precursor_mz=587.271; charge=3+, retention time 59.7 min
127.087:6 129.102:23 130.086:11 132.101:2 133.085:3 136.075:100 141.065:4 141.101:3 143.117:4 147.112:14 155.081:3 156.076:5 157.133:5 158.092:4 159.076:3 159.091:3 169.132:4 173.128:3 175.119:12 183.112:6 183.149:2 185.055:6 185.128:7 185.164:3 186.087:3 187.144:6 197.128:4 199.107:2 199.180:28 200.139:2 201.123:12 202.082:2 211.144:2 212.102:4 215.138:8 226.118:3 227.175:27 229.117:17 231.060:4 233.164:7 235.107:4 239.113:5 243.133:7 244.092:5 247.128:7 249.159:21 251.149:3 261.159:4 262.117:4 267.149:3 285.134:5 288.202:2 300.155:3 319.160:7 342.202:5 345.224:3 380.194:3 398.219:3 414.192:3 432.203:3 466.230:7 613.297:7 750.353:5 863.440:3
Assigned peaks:
147.11	y1
319.16	y3
466.23	y4
613.30	y5
750.35	y6
863.44	y7
129.10	y1-H2O
130.09	y1-NH3
249.16	a2
380.19	int(EIH)
398.22	int(IHF)
432.20	int(HFF)
136.08	imm. Y
Best hit: YLDDFNEIHFFGDK
Confidence in the match: 0.90
Formula: C83H110N18O25; Share of listed intensity explained: 42%; Bonds covered: 6 of 13; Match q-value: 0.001; Neutral mass: 1758.791 Da; Stretches of unproven order: Y1-E7, G12-D13

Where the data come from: Proteolytic enzyme: trypsin. The data were collected using HCD fragmentation.